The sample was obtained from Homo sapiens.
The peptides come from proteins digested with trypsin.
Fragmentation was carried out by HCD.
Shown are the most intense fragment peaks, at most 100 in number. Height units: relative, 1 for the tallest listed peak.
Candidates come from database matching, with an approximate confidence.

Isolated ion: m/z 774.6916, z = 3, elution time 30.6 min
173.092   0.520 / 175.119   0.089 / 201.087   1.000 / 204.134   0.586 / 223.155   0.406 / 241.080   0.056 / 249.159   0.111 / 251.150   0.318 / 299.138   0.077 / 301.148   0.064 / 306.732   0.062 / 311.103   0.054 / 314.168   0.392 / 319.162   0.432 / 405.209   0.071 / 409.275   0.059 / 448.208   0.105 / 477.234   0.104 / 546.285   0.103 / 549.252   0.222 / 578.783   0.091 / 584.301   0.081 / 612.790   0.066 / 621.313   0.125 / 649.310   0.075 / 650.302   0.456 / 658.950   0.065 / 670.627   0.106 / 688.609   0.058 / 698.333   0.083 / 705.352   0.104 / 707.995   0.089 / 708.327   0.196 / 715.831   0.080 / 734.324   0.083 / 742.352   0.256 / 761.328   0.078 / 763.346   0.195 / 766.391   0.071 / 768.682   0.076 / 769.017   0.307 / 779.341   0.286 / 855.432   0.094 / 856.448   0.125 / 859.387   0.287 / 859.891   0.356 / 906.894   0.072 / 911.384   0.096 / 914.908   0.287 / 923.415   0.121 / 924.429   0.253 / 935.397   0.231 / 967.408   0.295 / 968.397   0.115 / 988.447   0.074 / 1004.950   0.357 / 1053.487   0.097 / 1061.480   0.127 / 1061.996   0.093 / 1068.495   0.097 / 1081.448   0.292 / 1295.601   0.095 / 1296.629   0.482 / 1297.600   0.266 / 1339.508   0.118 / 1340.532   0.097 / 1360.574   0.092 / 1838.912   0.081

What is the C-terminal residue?
It is lysine (K).

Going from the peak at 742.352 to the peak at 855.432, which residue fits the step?
They sit 113.080 apart, and that matches leucine or isoleucine (L/I) (residue mass 113.084).

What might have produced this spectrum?
AELYQHLKEENGMETTEN[Deamidated]GK, probability 99%

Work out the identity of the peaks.
201.087	b2
204.134	y2
173.092	a2
650.302	y6
319.162	y3
223.155	int HL-CO
314.168	b3
1004.950	y17(2+)
859.891	y15(2+) iso1
251.150	int HL
769.017	p-NH3(3+)
967.408	y9
1081.448	y10
859.387	y15(2+)
914.908	y16-NH3(2+)
779.341	y7
742.352	b6
549.252	y5
708.327	y18(3+) iso1
1061.480	y18(2+)
621.313	b10(2+)
923.415	y16(2+)
448.208	y4
477.234	b4
855.432	b7
707.995	y18(3+)
734.324	y13(2+)
698.333	b12-NH3(2+)
761.328	y7-H2O
768.682	p-H2O(3+)
612.790	b10-NH3(2+)
301.148	y3-H2O